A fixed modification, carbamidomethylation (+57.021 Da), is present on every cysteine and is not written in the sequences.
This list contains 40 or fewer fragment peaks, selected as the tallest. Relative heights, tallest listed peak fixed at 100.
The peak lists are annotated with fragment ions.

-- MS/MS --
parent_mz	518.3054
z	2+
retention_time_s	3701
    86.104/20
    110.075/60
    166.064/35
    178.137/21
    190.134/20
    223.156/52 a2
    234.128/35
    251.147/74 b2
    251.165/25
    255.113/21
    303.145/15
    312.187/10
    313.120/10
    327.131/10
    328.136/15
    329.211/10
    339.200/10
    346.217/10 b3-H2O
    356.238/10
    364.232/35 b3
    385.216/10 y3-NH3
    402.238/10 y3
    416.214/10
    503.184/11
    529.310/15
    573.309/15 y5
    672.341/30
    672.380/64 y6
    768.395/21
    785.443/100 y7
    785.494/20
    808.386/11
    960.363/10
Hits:
#1 LHLVGNINR: 0.99
Modified residues: none | Chemical formula: C45H78N16O12 | Calculated monoisotopic mass: 1034.5985 Da | Source protein: L-seryl-tRNA(Sec) selenium transferase (selA, O26043) | Measured neutral mass: 1034.596 Da

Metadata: Conditions of this sample: organism: Helicobacter pylori. Digestion: trypsin.